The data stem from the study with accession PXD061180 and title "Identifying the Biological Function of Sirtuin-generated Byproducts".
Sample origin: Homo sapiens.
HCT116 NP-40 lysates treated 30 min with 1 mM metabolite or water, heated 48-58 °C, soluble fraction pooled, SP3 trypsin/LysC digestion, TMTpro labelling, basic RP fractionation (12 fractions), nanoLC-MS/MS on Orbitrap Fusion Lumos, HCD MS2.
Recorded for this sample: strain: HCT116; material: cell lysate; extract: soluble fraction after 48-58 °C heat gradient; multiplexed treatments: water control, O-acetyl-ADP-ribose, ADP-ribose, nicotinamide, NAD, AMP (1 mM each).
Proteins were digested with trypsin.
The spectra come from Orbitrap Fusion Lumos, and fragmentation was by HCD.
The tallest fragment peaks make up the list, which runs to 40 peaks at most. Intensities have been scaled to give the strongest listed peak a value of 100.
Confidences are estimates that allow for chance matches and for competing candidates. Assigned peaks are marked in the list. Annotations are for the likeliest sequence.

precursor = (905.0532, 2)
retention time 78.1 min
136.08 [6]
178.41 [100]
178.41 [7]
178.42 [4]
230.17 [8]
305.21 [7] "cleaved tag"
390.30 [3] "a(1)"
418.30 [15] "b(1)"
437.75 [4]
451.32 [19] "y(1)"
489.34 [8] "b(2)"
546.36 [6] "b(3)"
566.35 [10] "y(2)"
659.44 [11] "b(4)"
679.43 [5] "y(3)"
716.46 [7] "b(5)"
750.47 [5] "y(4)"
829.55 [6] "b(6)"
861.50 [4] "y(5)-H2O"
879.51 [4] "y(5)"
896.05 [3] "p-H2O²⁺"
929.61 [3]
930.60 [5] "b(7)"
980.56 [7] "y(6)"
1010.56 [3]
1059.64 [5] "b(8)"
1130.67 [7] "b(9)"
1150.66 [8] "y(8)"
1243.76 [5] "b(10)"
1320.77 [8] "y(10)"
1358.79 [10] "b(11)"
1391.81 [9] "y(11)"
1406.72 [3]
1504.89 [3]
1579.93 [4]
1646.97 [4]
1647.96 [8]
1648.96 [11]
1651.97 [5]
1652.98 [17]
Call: (+304.21)-LAGLGLTEAIDK(+304.21), probability 0.99
PTMs: a TMTpro tag on the N-terminus and a TMTpro tag on K12
Theoretical neutral mass: 1808.0904 Da
Bond coverage: 11 of 11
Observed mass: 1808.092 Da
Specificity: one end was not made by the enzyme
Order not fixed by the main ion series: none